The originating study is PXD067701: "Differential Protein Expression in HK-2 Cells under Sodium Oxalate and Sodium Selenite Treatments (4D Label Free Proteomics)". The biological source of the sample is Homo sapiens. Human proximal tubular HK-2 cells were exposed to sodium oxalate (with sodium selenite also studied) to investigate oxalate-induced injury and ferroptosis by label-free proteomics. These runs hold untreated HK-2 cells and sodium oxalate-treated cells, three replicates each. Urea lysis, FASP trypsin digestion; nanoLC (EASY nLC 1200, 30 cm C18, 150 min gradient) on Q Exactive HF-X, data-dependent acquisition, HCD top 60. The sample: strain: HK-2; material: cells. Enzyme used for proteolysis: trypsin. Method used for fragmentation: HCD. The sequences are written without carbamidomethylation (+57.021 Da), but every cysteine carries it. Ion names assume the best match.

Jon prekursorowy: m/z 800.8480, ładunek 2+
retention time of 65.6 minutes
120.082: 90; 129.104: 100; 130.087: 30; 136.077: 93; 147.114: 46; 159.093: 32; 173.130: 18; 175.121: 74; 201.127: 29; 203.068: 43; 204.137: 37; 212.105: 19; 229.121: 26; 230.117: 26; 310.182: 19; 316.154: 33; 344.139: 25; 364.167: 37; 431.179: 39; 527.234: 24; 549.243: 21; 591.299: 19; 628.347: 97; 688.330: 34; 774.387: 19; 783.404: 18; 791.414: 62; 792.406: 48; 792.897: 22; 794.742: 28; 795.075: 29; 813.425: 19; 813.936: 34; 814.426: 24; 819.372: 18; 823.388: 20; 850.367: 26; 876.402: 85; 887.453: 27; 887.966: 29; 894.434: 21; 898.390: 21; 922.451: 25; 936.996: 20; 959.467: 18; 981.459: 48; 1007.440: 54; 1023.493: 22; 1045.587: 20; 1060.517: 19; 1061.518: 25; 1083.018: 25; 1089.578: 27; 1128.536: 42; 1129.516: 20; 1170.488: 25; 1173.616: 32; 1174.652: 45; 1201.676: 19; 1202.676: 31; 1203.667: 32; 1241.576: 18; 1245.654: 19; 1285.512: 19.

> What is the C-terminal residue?
K, that is, lysine.

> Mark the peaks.
y1+ +K 147.114, y2+ +Y 310.182, y6+ 688.330, y7+ +M 819.372, y8+ +G 876.402, y9+ +M 1007.440, y10+ +Y 1170.488, y11+ +D 1285.512, b2+ +SD 203.068, b3+ +L 316.154, b4+ +D 431.179, y1-H2O+ 129.104, y1-NH3+ 130.087, F immonium 120.082, Y immonium 136.077

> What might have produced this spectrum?
SDLDYMGMSSGFYK
Confidence in the match: secure, 99%

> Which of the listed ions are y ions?
y1, y2, y6, y7, y8, y9, y10 and y11.

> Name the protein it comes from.
Tryptophan--tRNA ligase, cytoplasmic (WARS1, P23381), residues 236 to 249.